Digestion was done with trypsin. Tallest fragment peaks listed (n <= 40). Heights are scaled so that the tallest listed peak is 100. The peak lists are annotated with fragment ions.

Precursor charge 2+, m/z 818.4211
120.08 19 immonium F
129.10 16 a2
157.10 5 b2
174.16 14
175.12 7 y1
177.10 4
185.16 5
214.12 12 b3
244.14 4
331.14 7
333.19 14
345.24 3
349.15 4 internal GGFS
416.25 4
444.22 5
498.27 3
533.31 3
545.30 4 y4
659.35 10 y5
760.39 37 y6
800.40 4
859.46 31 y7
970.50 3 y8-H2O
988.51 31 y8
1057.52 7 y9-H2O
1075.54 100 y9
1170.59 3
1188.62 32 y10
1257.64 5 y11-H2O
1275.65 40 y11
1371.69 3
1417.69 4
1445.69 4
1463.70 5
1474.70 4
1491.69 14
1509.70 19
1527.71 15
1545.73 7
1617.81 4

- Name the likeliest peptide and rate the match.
  VGGFSLSEVTNEQIR, probability 99%